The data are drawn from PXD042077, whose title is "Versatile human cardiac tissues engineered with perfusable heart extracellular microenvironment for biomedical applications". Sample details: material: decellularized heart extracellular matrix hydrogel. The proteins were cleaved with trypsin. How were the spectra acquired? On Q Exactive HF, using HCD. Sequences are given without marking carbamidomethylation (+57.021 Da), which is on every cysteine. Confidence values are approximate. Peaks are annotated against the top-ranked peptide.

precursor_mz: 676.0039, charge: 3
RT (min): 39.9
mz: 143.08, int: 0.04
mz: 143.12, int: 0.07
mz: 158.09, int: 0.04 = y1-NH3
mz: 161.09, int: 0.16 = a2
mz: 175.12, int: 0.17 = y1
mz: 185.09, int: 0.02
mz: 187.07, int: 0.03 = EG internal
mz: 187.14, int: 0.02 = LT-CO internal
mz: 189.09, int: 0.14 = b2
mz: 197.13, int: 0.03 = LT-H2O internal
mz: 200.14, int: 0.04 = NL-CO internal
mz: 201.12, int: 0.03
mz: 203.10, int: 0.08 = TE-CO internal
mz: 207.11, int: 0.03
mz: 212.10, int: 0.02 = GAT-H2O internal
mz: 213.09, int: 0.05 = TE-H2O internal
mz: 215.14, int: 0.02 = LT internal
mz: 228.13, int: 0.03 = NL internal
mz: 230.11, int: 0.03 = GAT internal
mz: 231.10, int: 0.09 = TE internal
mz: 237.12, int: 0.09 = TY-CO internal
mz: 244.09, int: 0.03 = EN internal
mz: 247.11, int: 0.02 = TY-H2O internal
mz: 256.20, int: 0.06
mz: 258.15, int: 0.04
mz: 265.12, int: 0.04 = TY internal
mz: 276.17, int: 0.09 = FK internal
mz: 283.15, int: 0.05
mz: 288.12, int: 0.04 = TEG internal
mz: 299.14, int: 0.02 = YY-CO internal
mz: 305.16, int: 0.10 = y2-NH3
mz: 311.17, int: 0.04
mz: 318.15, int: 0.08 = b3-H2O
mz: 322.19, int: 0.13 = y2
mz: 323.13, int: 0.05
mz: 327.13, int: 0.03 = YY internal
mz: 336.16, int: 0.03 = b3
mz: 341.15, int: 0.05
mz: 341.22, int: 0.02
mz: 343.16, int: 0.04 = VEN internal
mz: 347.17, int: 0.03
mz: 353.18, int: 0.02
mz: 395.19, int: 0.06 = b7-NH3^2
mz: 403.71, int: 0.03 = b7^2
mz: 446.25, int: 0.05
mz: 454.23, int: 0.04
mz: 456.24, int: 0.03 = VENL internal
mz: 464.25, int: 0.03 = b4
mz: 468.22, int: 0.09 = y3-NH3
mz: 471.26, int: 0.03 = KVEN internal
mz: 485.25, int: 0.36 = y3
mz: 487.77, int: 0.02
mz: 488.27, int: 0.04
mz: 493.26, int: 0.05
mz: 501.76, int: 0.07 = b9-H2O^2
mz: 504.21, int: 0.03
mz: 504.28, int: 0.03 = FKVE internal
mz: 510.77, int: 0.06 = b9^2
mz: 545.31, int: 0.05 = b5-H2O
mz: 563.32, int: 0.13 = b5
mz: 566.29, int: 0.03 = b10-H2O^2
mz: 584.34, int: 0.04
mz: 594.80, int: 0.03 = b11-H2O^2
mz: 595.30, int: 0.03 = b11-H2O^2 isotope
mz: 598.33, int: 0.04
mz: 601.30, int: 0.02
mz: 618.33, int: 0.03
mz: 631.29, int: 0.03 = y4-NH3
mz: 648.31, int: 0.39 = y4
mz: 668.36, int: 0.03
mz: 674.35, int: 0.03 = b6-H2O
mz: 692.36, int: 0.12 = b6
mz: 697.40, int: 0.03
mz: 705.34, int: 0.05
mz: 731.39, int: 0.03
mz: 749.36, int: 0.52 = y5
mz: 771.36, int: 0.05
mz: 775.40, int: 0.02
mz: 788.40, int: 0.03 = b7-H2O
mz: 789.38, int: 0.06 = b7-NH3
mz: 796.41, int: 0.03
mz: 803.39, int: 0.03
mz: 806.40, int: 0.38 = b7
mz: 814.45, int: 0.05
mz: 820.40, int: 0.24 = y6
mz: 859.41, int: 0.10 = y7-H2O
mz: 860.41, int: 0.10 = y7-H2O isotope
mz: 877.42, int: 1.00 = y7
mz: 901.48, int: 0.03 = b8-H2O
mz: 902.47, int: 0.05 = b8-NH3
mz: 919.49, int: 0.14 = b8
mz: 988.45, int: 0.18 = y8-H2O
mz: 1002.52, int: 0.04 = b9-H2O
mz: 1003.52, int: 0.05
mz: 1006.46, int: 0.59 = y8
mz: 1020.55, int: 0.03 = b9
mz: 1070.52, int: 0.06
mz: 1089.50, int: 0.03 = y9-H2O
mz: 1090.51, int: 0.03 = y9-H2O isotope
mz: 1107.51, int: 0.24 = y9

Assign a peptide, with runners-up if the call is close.
TSFKVENLTEGATYYFR
Posterior probability: 99%